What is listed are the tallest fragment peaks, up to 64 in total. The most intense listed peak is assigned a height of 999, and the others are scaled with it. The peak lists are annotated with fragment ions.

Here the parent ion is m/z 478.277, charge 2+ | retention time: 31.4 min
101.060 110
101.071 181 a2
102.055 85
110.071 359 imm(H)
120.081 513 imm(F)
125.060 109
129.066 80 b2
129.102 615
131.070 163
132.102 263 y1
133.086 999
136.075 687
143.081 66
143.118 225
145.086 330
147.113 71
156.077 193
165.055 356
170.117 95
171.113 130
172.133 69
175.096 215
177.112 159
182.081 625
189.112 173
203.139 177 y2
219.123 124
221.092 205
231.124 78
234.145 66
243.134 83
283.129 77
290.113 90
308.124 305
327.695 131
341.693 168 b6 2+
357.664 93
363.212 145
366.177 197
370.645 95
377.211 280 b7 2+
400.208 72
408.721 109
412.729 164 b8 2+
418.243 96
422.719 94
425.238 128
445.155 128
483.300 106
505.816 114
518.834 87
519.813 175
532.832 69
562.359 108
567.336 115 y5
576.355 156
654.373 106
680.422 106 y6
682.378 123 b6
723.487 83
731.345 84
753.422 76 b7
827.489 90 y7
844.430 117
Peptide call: GAFLRHAAL, probability 0.99
Modifications: none; Share of listed intensity explained: 23%; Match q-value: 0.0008

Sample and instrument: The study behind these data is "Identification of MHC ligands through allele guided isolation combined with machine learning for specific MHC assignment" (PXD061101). Sample: Homo sapiens. Conditions of this sample: strain: LP-1; material: cell line MHC class I immunopeptides; extract: 35% acetonitrile C18 elution. The workflow contained no protease digestion step. Note that the data were acquired on Q Exactive with HCD fragmentation.